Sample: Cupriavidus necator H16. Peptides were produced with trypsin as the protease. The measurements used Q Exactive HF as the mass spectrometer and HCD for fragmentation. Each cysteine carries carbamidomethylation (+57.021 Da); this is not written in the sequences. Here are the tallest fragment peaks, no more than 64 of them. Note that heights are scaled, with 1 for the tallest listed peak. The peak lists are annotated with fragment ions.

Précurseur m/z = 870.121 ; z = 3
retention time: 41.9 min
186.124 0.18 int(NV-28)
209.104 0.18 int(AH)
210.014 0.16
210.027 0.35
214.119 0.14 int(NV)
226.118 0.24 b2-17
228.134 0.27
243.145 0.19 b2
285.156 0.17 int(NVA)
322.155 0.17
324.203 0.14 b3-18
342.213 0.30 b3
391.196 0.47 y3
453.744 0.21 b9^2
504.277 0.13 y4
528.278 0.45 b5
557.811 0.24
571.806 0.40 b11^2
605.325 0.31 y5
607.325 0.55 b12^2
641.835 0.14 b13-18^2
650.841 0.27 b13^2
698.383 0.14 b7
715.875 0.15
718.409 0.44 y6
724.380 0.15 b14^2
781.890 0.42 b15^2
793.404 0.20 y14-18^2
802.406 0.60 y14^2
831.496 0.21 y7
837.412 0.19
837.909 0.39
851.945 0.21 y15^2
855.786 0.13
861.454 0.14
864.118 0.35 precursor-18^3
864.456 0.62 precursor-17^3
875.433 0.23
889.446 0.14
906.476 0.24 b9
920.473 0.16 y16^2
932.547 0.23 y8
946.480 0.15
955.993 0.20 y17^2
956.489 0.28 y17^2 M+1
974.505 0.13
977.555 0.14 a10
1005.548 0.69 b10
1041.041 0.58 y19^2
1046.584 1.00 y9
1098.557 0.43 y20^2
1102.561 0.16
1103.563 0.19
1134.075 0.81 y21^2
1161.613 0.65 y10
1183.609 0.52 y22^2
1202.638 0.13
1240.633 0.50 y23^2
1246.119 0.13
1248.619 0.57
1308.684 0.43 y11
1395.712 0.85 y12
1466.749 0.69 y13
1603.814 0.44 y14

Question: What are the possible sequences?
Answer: KNVADGIAHVHASFN(+0.98)NTIITITDR 99%

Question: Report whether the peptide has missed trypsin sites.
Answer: 1, on the C-terminal side of K1.